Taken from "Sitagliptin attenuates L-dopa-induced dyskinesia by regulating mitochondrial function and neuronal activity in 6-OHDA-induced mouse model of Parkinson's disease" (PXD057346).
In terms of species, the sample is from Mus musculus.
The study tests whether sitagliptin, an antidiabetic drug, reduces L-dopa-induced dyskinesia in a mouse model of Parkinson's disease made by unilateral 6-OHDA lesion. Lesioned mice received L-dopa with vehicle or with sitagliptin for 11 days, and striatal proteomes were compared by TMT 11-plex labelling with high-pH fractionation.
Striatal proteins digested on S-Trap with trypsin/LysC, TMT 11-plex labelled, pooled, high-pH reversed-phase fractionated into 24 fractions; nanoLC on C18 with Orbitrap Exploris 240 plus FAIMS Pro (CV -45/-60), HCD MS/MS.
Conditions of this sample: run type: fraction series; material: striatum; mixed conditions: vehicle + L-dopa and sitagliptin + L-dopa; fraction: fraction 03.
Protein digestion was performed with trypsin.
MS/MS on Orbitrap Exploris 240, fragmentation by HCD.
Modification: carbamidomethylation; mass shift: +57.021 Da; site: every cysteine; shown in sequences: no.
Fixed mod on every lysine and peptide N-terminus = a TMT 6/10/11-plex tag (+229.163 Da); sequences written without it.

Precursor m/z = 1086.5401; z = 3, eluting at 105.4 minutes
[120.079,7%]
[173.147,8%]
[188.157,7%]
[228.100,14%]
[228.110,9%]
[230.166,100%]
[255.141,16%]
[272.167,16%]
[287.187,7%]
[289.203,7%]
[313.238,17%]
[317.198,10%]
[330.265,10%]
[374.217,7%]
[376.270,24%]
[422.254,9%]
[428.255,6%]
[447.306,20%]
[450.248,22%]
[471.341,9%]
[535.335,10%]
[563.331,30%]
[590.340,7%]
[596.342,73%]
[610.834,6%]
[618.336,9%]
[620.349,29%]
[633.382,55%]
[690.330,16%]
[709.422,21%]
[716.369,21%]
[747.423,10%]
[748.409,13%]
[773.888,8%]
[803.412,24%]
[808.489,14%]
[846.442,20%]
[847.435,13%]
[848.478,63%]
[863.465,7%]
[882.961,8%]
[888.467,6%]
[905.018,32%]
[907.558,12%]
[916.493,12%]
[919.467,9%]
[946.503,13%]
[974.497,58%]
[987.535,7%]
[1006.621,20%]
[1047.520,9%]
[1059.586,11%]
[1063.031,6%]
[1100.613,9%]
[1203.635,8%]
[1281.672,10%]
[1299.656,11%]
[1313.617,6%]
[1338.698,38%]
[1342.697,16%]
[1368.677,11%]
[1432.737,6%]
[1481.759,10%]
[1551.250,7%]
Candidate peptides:
- SGPFGQIFRPDNFVFGQSGAGNN[+0.9840]WAK (75%)
- SGPFGQIFRPDNFVFGQSGAGN[+0.9840]NWAK (10%)
- another sequence or form (15%)
The site of the modification is ambiguous.
Measured neutral mass: 3256.598 Da
Interpreted peaks (top candidate):
376.270 y1
447.306 y2
633.382 y3
748.409 y4
919.467 y6
1047.520 y8
317.198 b1
374.217 b2
618.336 b4
803.412 b6
916.493 b7
716.369 b11^2
289.203 a1
590.340 a4
120.079 imm. F
230.166 intact tag